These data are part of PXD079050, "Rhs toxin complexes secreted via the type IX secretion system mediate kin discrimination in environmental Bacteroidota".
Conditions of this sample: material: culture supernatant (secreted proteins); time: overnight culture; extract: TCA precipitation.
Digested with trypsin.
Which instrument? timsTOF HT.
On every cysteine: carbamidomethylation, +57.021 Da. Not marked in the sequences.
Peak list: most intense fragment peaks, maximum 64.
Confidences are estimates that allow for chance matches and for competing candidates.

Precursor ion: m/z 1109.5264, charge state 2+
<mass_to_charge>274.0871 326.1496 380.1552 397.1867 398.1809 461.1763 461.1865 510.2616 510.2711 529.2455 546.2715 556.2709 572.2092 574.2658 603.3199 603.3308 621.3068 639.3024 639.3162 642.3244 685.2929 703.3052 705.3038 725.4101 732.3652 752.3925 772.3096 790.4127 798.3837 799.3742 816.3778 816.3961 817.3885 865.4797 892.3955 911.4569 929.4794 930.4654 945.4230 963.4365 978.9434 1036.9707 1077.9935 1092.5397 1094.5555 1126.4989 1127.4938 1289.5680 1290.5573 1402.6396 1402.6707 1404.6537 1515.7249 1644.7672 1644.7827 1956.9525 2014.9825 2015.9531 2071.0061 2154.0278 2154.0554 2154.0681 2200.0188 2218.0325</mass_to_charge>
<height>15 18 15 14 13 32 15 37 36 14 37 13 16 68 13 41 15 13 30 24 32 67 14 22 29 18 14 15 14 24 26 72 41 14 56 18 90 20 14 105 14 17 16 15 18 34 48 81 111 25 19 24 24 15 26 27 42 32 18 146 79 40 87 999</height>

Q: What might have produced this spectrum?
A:
#1 M(+15.99)GGAGALELIYYACEFTHAK - very strong, 99%

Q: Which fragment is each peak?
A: 461.1763: b6; 510.2711: b7-CH4SO; 546.2715: a7; 574.2658: b7; 603.3199: y5; 685.2929: b8-H2O; 703.3052: b8; 732.3652: y6; 752.3925: b9-CH4SO; 798.3837: b9-H2O; 816.3961: b9; 865.4797: b10-CH4SO; 892.3955: y7; 911.4569: b10-H2O; 929.4794: b10; 945.4230: y8-H2O; 963.4365: y8; 1092.5397: b11; 1126.4989: y9; 1289.5680: y10; 1402.6396: y11; 1515.7249: y12; 1644.7672: y13; 1956.9525: y17; 2071.0061: y19; 2218.0325: precursor

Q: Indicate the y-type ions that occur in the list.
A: y5, y6, y7, y8, y9, y10, y11, y12, y13, y17 and y19.

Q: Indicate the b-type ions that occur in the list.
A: b6, b7, b8, b9, b10 and b11.

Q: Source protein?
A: Class I SAM-dependent methyltransferase (D1632_03440, A0A3M7LFZ7), residues 93 to 112; the same sequence is also encoded elsewhere (other genes: 1).